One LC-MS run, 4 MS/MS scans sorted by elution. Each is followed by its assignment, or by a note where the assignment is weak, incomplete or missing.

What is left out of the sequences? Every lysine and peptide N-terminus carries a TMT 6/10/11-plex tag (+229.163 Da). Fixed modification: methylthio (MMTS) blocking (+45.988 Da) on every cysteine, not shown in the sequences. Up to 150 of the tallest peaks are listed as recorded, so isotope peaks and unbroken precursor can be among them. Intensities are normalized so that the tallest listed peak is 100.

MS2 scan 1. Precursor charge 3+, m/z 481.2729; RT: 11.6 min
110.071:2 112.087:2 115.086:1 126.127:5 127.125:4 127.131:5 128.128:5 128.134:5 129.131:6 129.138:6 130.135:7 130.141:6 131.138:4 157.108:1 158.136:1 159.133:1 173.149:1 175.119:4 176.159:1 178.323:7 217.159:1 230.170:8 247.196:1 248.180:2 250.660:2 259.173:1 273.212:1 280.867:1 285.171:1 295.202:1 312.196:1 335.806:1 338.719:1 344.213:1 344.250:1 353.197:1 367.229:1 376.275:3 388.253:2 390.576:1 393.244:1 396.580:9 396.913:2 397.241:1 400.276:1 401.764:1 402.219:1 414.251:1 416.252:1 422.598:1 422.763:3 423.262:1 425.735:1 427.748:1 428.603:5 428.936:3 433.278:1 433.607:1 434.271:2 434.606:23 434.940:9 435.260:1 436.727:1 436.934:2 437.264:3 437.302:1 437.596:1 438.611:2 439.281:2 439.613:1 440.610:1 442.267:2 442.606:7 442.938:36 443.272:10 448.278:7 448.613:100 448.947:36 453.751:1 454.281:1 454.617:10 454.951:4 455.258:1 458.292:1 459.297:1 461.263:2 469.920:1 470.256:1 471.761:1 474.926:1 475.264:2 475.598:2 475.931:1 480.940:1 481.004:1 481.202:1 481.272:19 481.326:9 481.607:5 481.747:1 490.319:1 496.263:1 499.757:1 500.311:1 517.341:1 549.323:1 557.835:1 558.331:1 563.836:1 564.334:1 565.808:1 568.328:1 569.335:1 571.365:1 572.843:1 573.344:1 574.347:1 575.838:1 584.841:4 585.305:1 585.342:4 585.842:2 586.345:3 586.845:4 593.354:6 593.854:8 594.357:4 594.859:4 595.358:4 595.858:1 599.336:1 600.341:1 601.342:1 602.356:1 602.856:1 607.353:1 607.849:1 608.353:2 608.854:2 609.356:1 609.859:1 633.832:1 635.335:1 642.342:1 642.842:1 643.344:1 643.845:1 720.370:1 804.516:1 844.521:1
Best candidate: NRS[+79.9663]VSGKR
Posterior probability: 0.85
Elemental formula: C51[13C]8H107N18[15N]2O19P
Calculated mass: 1440.7968 Da
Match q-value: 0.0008
Protein match: LIM domain only 7 (Lmo7, A0AAQ4VMW3)
Assigned peaks: 112.09 [Imm-R-NH3], 126.13 [tag reporter], 127.13 [tag reporter], 127.13 [tag reporter], 128.13 [tag reporter], 128.13 [tag reporter], 129.13 [tag reporter], 129.14 [tag reporter], 130.14 [tag reporter], 130.14 [tag reporter], 131.14 [tag reporter], 157.11 [y1-H2O], 175.12 [y1], 230.17 [whole tag], 250.66 [b2^2+], 259.17 [y5^3+], 285.17 [b3-H3PO4^2+], 295.20 [y3^2+], 338.72 [y4^2+], 344.21 [b1], 388.25 [y5^2+], 422.76 [y6-H3PO4^2+], 423.26 [y6-H3PO4^2+ 13C], 448.61 [prec-H3PO4^3+], 448.95 [prec-H3PO4^3+ 13C], 471.76 [y6^2+], 475.26 [prec-H2O^3+], 475.60 [prec-NH3^3+], 475.93 [prec-NH3^3+ 13C], 481.27 [prec^3+], 481.61 [prec^3+ 13C], 500.31 [b2], 569.34 [b3-H3PO4], 844.52 [y6-H3PO4]

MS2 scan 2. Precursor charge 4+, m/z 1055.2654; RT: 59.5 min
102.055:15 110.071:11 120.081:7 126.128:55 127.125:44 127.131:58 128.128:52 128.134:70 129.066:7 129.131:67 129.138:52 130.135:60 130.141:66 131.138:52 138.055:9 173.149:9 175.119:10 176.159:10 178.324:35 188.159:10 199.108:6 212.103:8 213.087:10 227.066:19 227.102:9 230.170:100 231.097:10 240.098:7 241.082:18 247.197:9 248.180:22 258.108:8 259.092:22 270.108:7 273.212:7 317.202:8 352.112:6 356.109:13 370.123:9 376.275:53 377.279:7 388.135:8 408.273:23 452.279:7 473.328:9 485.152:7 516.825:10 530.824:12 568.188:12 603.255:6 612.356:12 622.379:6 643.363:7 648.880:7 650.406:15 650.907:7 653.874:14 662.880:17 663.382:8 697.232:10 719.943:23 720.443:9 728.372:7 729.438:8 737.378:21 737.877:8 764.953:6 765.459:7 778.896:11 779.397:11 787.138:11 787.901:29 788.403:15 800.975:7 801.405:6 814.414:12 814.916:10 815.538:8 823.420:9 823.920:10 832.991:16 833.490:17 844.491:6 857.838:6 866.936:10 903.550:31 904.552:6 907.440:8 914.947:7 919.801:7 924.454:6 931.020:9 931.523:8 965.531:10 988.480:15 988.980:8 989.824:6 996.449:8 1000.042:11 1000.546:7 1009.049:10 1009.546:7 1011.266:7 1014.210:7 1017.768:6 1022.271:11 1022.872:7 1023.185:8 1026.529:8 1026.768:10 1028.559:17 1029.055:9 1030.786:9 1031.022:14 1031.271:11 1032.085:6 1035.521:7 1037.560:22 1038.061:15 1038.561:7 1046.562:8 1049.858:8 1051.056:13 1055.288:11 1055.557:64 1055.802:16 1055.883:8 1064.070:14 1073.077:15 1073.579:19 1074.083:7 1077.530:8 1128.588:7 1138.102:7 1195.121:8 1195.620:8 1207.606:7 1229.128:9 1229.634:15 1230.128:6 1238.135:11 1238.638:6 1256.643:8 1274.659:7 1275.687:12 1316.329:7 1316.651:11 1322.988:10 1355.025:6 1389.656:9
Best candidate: LKDSGTYTCTASNEAGSS[+79.9663]SSSAAVAVREPPSFVK
Posterior probability: 0.55
Could also be: LKDSGTYTCTASNEAGSSSS[+79.9663]SAAVAVREPPSFVK - 0.10; LKDSGTYTCTASNEAGSSS[+79.9663]SSAAVAVREPPSFVK - 0.10; LKDSGTYTCTASNEAGSSSSS[+79.9663]AAVAVREPPSFVK - 0.10
Assigned peaks (top candidate): 102.06 [Imm-E], 120.08 [Imm-F], 126.13 [tag reporter], 127.13 [tag reporter], 127.13 [tag reporter], 128.13 [tag reporter], 128.13 [tag reporter], 129.13 [tag reporter], 129.14 [tag reporter], 130.14 [tag reporter], 130.14 [tag reporter], 131.14 [tag reporter], 230.17 [whole tag], 240.10 [internal EAG-H2O], 258.11 [internal EAG], 376.28 [y1], 377.28 [y1 13C], 408.27 [b3^2+], 452.28 [y6^2+], 530.82 [b6^2+], 612.36 [b7^2+], 653.87 [b8-H2O^2+], 662.88 [b8^2+], 663.38 [b8^2+ 13C], 728.37 [b9-H2O^2+], 729.44 [y11^2+], 737.38 [b9^2+], 737.88 [b9^2+ 13C], 764.95 [y12^2+], 765.46 [y12^2+ 13C], 778.90 [b10-H2O^2+], 779.40 [b10-H2O^2+ 13C], 787.90 [b10^2+], 788.40 [b10^2+ 13C], 814.41 [b11-H2O^2+], 814.92 [b11-H2O^2+ 13C], 815.54 [b3], 823.42 [b11^2+], 823.92 [b11^2+ 13C], 866.94 [b12^2+], 903.55 [y6], 904.55 [y6 13C], 914.95 [b13-H2O^2+], 931.02 [y16^2+], 931.52 [y16^2+ 13C], 965.53 [y17-H3PO4^2+], 988.48 [b14^2+], 988.98 [b14^2+ 13C], 1009.05 [y18-H3PO4^2+], 1009.55 [y18-H3PO4^2+ 13C], 1030.79 [prec-H3PO4^4+], 1037.56 [y19-H3PO4^2+], 1038.06 [y19-H3PO4^2+ 13C], 1038.56 [y19-H3PO4^2+ 13C2], 1073.08 [y20-H3PO4^2+], 1073.58 [y20-H3PO4^2+ 13C], 1074.08 [y20-H3PO4^2+ 13C2], 1238.14 [y23-H3PO4^2+], 1238.64 [y23-H3PO4^2+ 13C]

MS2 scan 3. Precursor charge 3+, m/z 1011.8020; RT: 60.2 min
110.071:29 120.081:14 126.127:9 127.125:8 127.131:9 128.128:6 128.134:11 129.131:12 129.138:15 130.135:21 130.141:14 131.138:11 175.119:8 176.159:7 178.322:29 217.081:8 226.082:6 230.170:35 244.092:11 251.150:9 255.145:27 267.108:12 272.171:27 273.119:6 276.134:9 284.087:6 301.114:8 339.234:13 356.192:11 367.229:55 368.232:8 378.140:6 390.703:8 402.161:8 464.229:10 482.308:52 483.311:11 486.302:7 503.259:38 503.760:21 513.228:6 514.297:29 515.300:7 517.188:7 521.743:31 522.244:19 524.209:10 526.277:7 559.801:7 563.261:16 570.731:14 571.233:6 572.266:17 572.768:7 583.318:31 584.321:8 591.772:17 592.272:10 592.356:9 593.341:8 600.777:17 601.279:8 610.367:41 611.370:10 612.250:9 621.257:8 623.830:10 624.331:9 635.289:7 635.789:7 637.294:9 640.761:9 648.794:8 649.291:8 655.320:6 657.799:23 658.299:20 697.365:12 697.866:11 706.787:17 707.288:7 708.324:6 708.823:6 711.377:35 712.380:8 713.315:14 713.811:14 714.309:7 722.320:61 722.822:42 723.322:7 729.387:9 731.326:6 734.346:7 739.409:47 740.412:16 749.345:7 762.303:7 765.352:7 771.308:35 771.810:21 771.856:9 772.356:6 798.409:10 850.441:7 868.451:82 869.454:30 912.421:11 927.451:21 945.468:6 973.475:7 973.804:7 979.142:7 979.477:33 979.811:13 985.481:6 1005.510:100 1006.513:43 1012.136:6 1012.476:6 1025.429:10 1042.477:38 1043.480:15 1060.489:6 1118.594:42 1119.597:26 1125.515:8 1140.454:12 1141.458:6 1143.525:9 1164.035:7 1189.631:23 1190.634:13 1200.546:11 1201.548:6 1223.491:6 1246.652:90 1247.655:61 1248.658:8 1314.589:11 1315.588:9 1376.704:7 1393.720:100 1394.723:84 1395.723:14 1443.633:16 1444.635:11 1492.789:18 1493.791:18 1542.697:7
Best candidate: HFS[+79.9663]QSEDTGNEVFGALHEEQPLPR
Posterior probability: 0.55
Could also be: HFSQS[+79.9663]EDTGNEVFGALHEEQPLPR - 0.45
Protein match: Ral GTPase-activating protein subunit alpha-1 (Ralgapa1, Q6GYP7)
Assigned peaks (top candidate): 110.07 [Imm-H], 120.08 [Imm-F], 126.13 [tag reporter], 127.13 [tag reporter], 127.13 [tag reporter], 128.13 [tag reporter], 128.13 [tag reporter], 129.13 [tag reporter], 129.14 [tag reporter], 130.14 [tag reporter], 130.14 [tag reporter], 131.14 [tag reporter], 175.12 [y1], 217.08 [internal SE], 226.08 [internal NE-H2O], 230.17 [whole tag], 244.09 [internal NE], 251.15 [internal LH], 255.15 [y2-NH3], 267.11 [internal HE], 272.17 [y2], 273.12 [internal TGN], 276.13 [internal FGA], 301.11 [internal GNE], 339.23 [a1], 356.19 [b4-H3PO4^2+], 367.23 [b1], 368.23 [b1 13C], 402.16 [internal TGNE], 464.23 [b6-H3PO4^2+], 482.31 [y4], 483.31 [y4 13C], 486.30 [a2], 503.26 [y8^2+], 503.76 [y8^2+ 13C], 514.30 [b2], 515.30 [b2 13C], 521.74 [b7-H3PO4^2+], 522.24 [b7-H3PO4^2+ 13C], 524.21 [internal HEEQ], 559.80 [y9^2+], 570.73 [b7^2+], 571.23 [b7^2+ 13C], 572.27 [b8-H3PO4^2+], 572.77 [b8-H3PO4^2+ 13C], 583.32 [b3-H3PO4], 584.32 [b3-H3PO4 13C], 593.34 [y5-NH3], 600.78 [b9-H3PO4^2+], 601.28 [b9-H3PO4^2+ 13C], 610.37 [y5], 611.37 [y5 13C], 612.25 [b8-H2O^2+], 621.26 [b8^2+], 623.83 [y11^2+], 624.33 [y11^2+ 13C], 640.76 [b9-H2O^2+], 657.80 [b10-H3PO4^2+], 658.30 [b10-H3PO4^2+ 13C], 697.37 [y12^2+], 697.87 [y12^2+ 13C], 706.79 [b10^2+], 707.29 [b10^2+ 13C], 711.38 [b4-H3PO4], 712.38 [b4-H3PO4 13C], 722.32 [b11-H3PO4^2+], 722.82 [b11-H3PO4^2+ 13C], 723.32 [b11-H3PO4^2+ 13C2], 739.41 [y6], 740.41 [y6 13C], 762.30 [b11-H2O^2+], 771.31 [b11^2+], 771.81 [b11^2+ 13C], 771.86 [b12-H3PO4^2+], 772.36 [b12-H3PO4^2+ 13C], 798.41 [b5-H3PO4], 850.44 [y7-H2O], 868.45 [y7], 869.45 [y7 13C], 927.45 [b6-H3PO4], 979.14 [prec-H3PO4^3+], 1005.51 [y8], 1006.51 [y8 13C], 1025.43 [b6], 1042.48 [b7-H3PO4], 1043.48 [b7-H3PO4 13C], 1118.59 [y9], 1119.60 [y9 13C], 1140.45 [b7], 1141.46 [b7 13C], 1143.53 [b8-H3PO4], 1189.63 [y10], 1190.63 [y10 13C], 1200.55 [b9-H3PO4], 1201.55 [b9-H3PO4 13C], 1223.49 [b8-H2O], 1246.65 [y11], 1247.66 [y11 13C], 1248.66 [y11 13C2], 1314.59 [b10-H3PO4], 1315.59 [b10-H3PO4 13C], 1376.70 [y12-NH3], 1393.72 [y12], 1394.72 [y12 13C], 1395.72 [y12 13C2], 1443.63 [b11-H3PO4], 1444.64 [b11-H3PO4 13C], 1492.79 [y13], 1493.79 [y13 13C], 1542.70 [b12-H3PO4]

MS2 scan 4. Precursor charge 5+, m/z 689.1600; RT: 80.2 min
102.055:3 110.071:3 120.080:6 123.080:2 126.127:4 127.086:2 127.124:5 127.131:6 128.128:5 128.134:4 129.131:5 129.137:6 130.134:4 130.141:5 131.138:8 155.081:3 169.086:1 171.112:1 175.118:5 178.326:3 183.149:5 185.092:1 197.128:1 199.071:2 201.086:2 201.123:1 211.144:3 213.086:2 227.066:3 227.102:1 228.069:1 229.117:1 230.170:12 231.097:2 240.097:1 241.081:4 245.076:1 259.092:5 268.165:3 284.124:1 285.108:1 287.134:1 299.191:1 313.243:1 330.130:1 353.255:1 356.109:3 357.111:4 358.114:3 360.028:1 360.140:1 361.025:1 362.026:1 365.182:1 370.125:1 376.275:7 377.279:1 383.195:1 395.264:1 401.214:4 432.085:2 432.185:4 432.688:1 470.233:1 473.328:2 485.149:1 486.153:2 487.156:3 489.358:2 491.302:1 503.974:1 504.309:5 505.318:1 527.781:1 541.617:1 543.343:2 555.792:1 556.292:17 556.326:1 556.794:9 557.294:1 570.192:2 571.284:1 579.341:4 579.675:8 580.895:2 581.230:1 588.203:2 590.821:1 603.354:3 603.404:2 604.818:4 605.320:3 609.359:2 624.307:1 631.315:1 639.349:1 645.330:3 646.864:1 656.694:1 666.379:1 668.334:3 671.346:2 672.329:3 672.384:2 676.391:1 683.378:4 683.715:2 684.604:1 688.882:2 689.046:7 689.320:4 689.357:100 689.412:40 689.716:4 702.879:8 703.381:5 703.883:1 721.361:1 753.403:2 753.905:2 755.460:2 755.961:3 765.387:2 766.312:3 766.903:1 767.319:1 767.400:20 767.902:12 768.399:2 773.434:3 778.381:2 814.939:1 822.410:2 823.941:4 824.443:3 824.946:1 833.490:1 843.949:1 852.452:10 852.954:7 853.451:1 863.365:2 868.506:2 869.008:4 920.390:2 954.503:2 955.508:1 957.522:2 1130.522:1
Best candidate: NKFGCGPPVEIGPILAVDPLGPPTS[+79.9663]PER
Posterior probability: 0.98
Elemental formula: C146[13C]8H248N35[15N]2O45PS2
Calculated mass: 3440.7643 Da
Protein match: Titin (Ttn, A2ASS6)
Assigned peaks: 102.06 [Imm-E], 120.08 [Imm-F], 126.13 [tag reporter], 127.12 [tag reporter], 127.13 [tag reporter], 128.13 [tag reporter], 128.13 [tag reporter], 129.13 [tag reporter], 129.14 [tag reporter], 130.13 [tag reporter], 130.14 [tag reporter], 131.14 [tag reporter], 175.12 [y1], 230.17 [whole tag], 268.17 [internal IGP], 287.13 [y2-NH3], 383.20 [y7-H3PO4^2+], 395.26 [internal PILA], 401.21 [y3], 432.19 [y7^2+], 432.69 [y7^2+ 13C], 470.23 [y4-H3PO4], 527.78 [b5^2+], 556.29 [b6^2+], 556.79 [b6^2+ 13C], 557.29 [b6^2+ 13C2], 571.28 [y5-H3PO4], 604.82 [b7^2+], 605.32 [b7^2+ 13C], 609.36 [internal PILAVD], 668.33 [y6-H3PO4], 702.88 [b9^2+], 703.38 [b9^2+ 13C], 703.88 [b9^2+ 13C2], 765.39 [y7-H3PO4], 766.31 [y6], 767.32 [y6 13C], 767.40 [b10^2+], 767.90 [b10^2+ 13C], 768.40 [b10^2+ 13C2], 814.94 [b11-H2O^2+], 822.41 [y8-H3PO4], 823.94 [b11^2+], 824.44 [b11^2+ 13C], 824.95 [b11^2+ 13C2], 852.45 [b12^2+], 852.95 [b12^2+ 13C], 853.45 [b12^2+ 13C2], 863.37 [y7], 920.39 [y8], 957.52 [b14^2+], 1130.52 [y10]

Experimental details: The sample was taken from Mus musculus. Conditions of this sample: strain: C57BL/6J; material: quadriceps muscle; extract: TiO2 phosphopeptide enrichment (acetyl-lysine flow-through); sex: female; mixed groups: young, aged, aged + Corylin, pooled reference. Proteolytic enzyme: trypsin. Acquired on Orbitrap Fusion Lumos.